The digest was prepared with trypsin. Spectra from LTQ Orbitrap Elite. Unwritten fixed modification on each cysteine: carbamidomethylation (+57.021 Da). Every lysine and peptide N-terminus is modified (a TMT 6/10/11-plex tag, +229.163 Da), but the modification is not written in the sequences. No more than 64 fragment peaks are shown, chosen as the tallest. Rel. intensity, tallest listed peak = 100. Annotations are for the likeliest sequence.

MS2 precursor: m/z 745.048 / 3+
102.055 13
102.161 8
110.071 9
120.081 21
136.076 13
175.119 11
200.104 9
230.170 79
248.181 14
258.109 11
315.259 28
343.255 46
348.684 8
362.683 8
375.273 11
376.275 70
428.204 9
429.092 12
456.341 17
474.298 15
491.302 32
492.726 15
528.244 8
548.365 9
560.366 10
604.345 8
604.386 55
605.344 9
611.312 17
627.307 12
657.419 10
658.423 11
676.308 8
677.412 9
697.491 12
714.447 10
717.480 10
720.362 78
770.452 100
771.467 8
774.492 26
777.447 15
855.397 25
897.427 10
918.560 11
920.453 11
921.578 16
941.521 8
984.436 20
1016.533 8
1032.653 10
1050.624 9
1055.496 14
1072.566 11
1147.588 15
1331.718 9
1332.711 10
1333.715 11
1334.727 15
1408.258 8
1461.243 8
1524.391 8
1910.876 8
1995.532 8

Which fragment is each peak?
230.170 -> whole tag, 376.275 -> y1, 604.386 -> y3, 491.302 -> y2, 774.492 -> y5, 855.397 -> b5, 120.081 -> imm. F, 984.436 -> b6, 921.578 -> y6, 136.076 -> imm. Y, 102.055 -> imm. E, 627.307 -> b3, 717.480 -> y4

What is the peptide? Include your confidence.
YM[+15.9949]SPMEAQEFGILDK
Estimated probability: 0.85
Next best: YMSPM[+15.9949]EAQEFGILDK - 0.15
Localization is not certain.

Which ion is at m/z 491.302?
You are looking at y2 at m/z 491.302, which corresponds to the last 2 residues (DK), charge 1+.

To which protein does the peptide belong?
ATP-dependent Clp protease proteolytic subunit (Clpp, A6KQT9), residues 286 to 300.